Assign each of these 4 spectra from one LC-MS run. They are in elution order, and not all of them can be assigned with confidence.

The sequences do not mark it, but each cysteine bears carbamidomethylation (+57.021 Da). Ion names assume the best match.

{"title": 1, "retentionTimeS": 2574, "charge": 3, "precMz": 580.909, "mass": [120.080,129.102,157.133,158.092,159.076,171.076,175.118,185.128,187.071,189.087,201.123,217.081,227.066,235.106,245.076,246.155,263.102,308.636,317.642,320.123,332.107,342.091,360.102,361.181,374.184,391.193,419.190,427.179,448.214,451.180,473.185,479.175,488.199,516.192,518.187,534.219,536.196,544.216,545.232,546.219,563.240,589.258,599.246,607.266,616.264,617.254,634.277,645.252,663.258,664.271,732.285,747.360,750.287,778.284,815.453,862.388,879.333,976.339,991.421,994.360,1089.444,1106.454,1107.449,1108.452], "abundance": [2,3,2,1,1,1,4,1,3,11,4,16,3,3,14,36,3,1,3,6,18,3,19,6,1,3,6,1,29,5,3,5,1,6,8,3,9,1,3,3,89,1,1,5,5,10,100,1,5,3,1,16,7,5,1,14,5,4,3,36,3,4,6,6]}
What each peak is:
y1: 175.118
y2: 246.155
y3: 361.181
y4: 448.214
y5: 563.240
y6: 634.277
y6++: 317.642
y7: 747.360
y7++: 374.184
y8: 862.388
y9: 991.421
y10: 1106.454
b2: 217.081
b3: 332.107
b4: 479.175
b5: 536.196
b7: 750.287
b8: 879.333
b9: 994.360
b10: 1107.449
y1-NH3: 158.092
y5-H2O: 545.232
y5-NH3: 546.219
y6-H2O: 616.264
y6-H2O++: 308.636
b5-H2O: 518.187
b6-H2O: 617.254
b7-H2O: 732.285
a2: 189.087
a4: 451.180
internal-LA-CO: 157.133
internal-AD-CO: 159.076
internal-LA: 185.128
internal-AD: 187.071
internal-ED-H2O: 227.066
internal-DF-CO: 235.106
internal-ED: 245.076
internal-DF: 263.102
internal-DFG: 320.123
internal-N[Deamidated]ED-H2O: 342.091
internal-N[Deamidated]ED: 360.102
internal-DFGV: 419.190
internal-N[Deamidated]EDL: 473.185
Imm-F: 120.080
b10 iso1: 1108.452
Hits: {"SEDFGVN[Deamidated]EDLADSDAR": 0.99}

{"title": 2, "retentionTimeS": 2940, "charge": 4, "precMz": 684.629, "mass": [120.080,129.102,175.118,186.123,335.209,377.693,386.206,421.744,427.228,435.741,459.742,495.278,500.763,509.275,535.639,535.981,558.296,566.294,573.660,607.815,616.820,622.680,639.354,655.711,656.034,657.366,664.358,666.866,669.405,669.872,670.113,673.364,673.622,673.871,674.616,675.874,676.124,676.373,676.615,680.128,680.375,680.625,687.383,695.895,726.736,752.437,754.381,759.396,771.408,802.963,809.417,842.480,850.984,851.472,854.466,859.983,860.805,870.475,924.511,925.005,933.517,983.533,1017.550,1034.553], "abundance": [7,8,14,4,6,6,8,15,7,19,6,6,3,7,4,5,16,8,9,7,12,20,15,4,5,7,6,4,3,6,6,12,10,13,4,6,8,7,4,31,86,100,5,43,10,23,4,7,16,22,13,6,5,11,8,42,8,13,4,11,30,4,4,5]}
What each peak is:
y1: 175.118
y5: 669.405
y5++: 335.209
y10++: 639.354
y11++: 695.895
y12++: 752.437
y13++: 802.963
y13+++: 535.639
y14++: 859.983
y14+++: 573.660
y15++: 933.517
y15+++: 622.680
y16+++: 655.711
y18+++: 726.736
b5: 558.296
b6: 657.366
b7: 771.408
b7++: 386.206
b8: 870.475
b8++: 435.741
b9: 1017.550
b9++: 509.275
b10++: 566.294
b11++: 616.820
b12++: 673.364
b22+++: 854.466
y11-NH3++: 687.383
y14-H2O++: 850.984
y14-NH3++: 851.472
y15-H2O++: 924.511
y15-NH3++: 925.005
b7-NH3: 754.381
b7-NH3++: 377.693
b8-NH3++: 427.228
b9-NH3++: 500.763
b11-H2O++: 607.815
b12-H2O++: 664.358
a8: 842.480
precursor-H2O++++: 680.128
precursor-NH3++++: 680.375
internal-KG: 186.123
Imm-F: 120.080
b12++ iso1: 673.871
precursor-NH3++++ iso1: 680.625
Hits: {"RKGTDVNVFNTILTTRSYPQLRR": 0.99}

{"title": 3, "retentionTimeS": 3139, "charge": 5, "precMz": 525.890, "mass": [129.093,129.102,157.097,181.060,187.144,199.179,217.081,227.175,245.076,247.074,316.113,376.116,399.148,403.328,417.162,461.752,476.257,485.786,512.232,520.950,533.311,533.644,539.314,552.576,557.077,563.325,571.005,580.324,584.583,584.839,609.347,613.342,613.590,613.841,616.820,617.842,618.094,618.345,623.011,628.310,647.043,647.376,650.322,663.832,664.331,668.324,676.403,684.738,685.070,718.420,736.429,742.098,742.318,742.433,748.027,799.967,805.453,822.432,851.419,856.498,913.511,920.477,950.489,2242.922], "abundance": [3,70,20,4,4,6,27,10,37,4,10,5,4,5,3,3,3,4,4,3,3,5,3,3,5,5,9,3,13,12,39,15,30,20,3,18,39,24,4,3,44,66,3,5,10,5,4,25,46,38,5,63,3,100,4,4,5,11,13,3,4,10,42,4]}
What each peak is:
y13++: 799.967
y13+++: 533.644
y14++: 856.498
y16+++: 647.376
y17+++: 685.070
y19+++: 742.433
b2: 157.097
b7-H2O: 668.324
a2: 129.102
internal-DEA: 316.113
internal-DEAT: 417.162
Hits: {"GVDEATIIDILTKRN[Deamidated]NAQRQQIK": 0.30, "GVDEATIIDILTKRNNAQRQ[Deamidated]QIK": 0.15, "GVDEATIIDILTKRNNAQ[Deamidated]RQQIK": 0.15, "GVDEATIIDILTKRNN[Deamidated]AQRQQIK": 0.15}

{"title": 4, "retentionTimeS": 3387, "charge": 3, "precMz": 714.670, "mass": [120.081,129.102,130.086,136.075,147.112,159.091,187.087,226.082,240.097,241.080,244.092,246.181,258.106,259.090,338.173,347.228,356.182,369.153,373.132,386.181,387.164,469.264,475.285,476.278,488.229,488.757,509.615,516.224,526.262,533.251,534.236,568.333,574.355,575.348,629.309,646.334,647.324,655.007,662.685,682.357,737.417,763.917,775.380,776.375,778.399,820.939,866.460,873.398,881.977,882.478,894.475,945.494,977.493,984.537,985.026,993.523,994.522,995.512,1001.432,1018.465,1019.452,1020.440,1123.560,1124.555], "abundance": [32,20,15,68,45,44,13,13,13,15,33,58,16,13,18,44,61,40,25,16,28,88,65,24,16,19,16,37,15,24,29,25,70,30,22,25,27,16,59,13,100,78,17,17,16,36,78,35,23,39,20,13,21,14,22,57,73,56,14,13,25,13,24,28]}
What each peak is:
y1: 147.112
y2: 246.181
y3: 347.228
y4: 475.285
y5: 574.355
y6: 737.417
y7: 866.460
y8: 994.522
y9: 1123.560
b3: 386.181
b4: 533.251
b5: 646.334
b6: 775.380
b8: 1019.452
y1-H2O: 129.102
y1-NH3: 130.086
y8-NH3: 977.493
y8-H2O++: 488.757
b3-NH3: 369.153
b4-NH3: 516.224
b5-NH3: 629.309
b8-H2O: 1001.432
internal-EQ-H2O: 240.097
internal-EE-H2O: 241.080
internal-EQ: 258.106
internal-EE: 259.090
Imm-F: 120.081
Imm-Y: 136.075
Imm-W: 159.091
y9 iso1: 1124.555
Hits: {"QAWFIEN[Deamidated]EEQEYVQTVK": 0.50, "Q[Deamidated]AWFIENEEQEYVQTVK": 0.30, "QAWFIENEEQ[Deamidated]EYVQTVK": 0.10, "QAWFIENEEQEYVQTVK via the M+1 peak": 0.05}

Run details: Sample from Homo sapiens. Enzymatic digestion was performed using trypsin. Fragmentation was carried out by HCD.